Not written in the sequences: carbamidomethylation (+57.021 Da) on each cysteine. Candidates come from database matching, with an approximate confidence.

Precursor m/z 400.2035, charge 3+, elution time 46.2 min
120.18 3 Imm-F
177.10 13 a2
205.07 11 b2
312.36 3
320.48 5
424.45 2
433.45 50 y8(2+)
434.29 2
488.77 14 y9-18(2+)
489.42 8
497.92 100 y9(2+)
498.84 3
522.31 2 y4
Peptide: GFEGGQTPLHR
Posterior probability: 0.90
Other contenders: none found
PTMs: none
Molecular formula: C52H79N17O16
Theoretical neutral mass: 1197.5891 Da
Mass error: -0.3 ppm
Matched intensity: 90%
Bond coverage: 3 of 10
Organism: Bdellovibrio bacteriovorus
Measured neutral mass: 1197.589 Da

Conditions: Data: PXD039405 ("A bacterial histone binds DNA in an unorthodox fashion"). Experimental condition: organism: Bdellovibrio bacteriovorus; material: cells; extract: sucrose gradient top fraction (soluble cytosolic proteins); method: LTQ Orbitrap Velos, CID, 120 min stepped gradient. Protein digestion was performed with trypsin. Frag. method: CID. MS2 resolution: low (0.5 m/z tolerance).